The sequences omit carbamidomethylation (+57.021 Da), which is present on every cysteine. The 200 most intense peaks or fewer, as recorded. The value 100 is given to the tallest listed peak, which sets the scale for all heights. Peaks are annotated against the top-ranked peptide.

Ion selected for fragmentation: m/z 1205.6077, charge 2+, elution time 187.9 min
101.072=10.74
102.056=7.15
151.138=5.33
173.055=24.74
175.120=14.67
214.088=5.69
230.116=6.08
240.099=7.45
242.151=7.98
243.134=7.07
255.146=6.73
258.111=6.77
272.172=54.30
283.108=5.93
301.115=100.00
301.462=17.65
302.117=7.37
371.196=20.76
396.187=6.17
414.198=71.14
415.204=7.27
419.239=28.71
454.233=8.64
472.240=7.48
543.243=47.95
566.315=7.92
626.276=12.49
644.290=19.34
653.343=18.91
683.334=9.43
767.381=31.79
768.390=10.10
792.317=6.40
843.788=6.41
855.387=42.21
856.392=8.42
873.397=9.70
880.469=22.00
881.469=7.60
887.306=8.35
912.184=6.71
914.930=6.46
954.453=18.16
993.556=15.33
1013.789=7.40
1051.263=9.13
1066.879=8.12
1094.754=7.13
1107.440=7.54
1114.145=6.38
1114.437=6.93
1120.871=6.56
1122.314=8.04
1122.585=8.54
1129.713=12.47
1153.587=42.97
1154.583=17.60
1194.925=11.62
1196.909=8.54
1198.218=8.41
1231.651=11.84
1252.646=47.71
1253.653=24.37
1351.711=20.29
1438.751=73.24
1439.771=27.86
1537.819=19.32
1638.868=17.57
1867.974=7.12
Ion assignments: 175.120 y1 +R | 272.172 y2 +P | 419.239 y3 +F | 566.315 y4 +F | 653.343 y5 +S | 767.381 y6 +N | 880.469 y7 +L | 993.556 y8 +L | 1153.587 y9 +C | 1252.646 y10 +V | 1351.711 y11 +V | 1438.751 y12 +S | 1537.819 y13 +V | 1638.868 y14 +T | 1867.974 y16 +TQ | 173.055 b1 +[Carbamyl]-E | 301.115 b2 +Q | 414.198 b3 +L | 543.243 b4 +E | 644.290 b5 +T | 873.397 b7 +QT | 255.146 y2-NH3 | 283.108 b2-H2O | 396.187 b3-H2O | 626.276 b5-H2O | 855.387 b7-H2O | 954.453 b8-H2O | 230.116 int TQ | 242.151 int QL | 243.134 int LE | 371.196 int QLE | 472.240 int QLET | 101.072 immonium Q | 102.056 immonium E | 302.117 b2 13C | 415.204 b3 13C | 768.390 y6 13C | 856.392 b7-H2O 13C | 881.469 y7 13C | 1154.583 y9 13C | 1253.653 y10 13C
Best match: [Carbamyl]-EQLETQTVSVVCLLNSFFPR
Match probability: 90%
Lower-ranked matches: -
Formula: C106H168N28O34S; Precursor error: +0.4 ppm; Bonds covered: 19 of 19; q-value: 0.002; Order not shown by the fragments: none

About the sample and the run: Origin (species): Sus scrofa domesticus. The proteins underwent trypsin digestion. Fragmentation by HCD; spectra measured on Q Exactive HF.